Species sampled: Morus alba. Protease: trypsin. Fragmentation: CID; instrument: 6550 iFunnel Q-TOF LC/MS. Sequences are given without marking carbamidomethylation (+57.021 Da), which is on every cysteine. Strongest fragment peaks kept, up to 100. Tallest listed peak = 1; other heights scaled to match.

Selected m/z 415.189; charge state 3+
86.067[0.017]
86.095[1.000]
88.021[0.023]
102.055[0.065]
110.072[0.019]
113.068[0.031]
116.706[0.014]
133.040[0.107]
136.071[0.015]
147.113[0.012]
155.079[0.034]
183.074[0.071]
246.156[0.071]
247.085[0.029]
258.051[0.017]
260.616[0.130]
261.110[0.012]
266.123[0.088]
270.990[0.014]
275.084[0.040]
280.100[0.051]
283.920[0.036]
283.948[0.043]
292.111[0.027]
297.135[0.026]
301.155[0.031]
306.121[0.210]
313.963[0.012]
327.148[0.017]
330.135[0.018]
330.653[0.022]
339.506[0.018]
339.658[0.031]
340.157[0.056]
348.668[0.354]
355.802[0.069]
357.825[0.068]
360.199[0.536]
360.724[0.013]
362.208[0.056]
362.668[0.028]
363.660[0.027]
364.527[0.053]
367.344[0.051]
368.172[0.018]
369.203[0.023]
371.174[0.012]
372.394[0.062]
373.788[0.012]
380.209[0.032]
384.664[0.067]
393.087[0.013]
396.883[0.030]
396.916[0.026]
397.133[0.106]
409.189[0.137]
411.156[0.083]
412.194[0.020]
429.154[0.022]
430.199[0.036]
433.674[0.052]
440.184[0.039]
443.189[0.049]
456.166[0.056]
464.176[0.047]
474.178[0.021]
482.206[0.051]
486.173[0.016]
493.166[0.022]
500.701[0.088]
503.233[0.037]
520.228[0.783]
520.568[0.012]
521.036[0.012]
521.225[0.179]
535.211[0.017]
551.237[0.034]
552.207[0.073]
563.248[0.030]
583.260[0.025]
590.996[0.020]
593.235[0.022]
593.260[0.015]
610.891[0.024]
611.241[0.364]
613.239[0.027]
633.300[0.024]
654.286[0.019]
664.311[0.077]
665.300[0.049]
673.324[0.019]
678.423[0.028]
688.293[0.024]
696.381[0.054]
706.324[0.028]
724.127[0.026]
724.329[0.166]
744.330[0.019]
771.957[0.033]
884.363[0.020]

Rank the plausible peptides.
AGHTDELCNAR
Confidence: 0.99
Other contenders: -

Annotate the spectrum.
{"imm L/I": 86.095, "imm E": 102.055, "imm H": 110.072, "y2": 246.156, "y4^2": 260.616, "b3": 266.123, "b6^2": 306.121, "y3": 360.199, "b7^2": 362.668, "parent-H2O^3": 409.189, "b8-H2O^2": 433.674, "b5": 482.206, "y4": 520.228, "b6-H2O": 593.235, "b6": 611.241, "b7-H2O": 706.324, "b7": 724.329, "b8": 884.363}